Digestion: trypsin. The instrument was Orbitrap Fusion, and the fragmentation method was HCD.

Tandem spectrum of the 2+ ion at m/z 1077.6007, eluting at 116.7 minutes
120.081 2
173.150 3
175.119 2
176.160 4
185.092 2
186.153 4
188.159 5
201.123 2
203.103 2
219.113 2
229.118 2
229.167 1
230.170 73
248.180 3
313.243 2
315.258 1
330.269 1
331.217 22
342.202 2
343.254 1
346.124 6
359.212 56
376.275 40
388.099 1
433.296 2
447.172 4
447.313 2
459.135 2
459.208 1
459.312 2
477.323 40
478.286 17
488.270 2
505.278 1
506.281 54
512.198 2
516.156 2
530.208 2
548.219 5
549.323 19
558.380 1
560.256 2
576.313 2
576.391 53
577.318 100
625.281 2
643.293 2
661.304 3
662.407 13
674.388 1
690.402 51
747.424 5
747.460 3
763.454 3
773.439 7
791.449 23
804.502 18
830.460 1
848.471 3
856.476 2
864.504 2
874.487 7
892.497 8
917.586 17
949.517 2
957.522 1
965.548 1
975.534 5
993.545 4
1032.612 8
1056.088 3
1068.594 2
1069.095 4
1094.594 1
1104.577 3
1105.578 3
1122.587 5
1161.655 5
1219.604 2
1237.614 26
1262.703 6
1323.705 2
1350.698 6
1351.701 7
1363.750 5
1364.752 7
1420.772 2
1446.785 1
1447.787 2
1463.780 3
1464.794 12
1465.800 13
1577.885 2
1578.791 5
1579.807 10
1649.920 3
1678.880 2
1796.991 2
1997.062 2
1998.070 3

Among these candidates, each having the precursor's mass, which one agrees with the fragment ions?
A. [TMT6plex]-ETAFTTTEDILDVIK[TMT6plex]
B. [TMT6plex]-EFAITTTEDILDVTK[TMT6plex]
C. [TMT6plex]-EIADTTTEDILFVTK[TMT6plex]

B
Match counts for b and y ions: 2 for A, 22 for B and 5 for C.

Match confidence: secure, 99%
Fragment matches:
- 376.275: y1
- 477.323: y2
- 576.391: y3
- 804.502: y5
- 917.586: y6
- 1032.612: y7
- 1161.655: y8
- 1262.703: y9
- 1363.750: y10
- 1464.794: y11
- 1577.885: y12
- 359.212: b1
- 506.281: b2
- 577.318: b3
- 690.402: b4
- 791.449: b5
- 892.497: b6
- 993.545: b7
- 1122.587: b8
- 1237.614: b9
- 1350.698: b10
- 1463.780: b11
- 459.312: y2-H2O
- 558.380: y3-H2O
- 674.388: y4-NH3
- 1446.785: y11-H2O
- 488.270: b2-H2O
- 773.439: b5-H2O
- 874.487: b6-H2O
- 975.534: b7-H2O
- 1104.577: b8-H2O
- 1219.604: b9-H2O
- 331.217: a1
- 478.286: a2
- 549.323: a3
- 662.407: a4
- 763.454: a5
- 864.504: a6
- 965.548: a7
- 1094.594: a8
- 1068.594: parent-H2O++
- 1069.095: parent-NH3++
- 185.092: int(TT-H2O)
- 201.123: int(VT)
- 203.103: int(TT)
- 219.113: int(FA)
- 229.118: int(DI)
- 342.202: int(DIL)
- 346.124: int(TED)
- 447.172: int(TTED)
- 459.208: int(TEDI)
- 120.081: immonium F
- 230.170: cleaved tag
- 1105.578: b8-H2O iso1
- 1351.701: b10 iso1
- 1364.752: y10 iso1
- 1447.787: y11-H2O iso1
- 1465.800: y11 iso1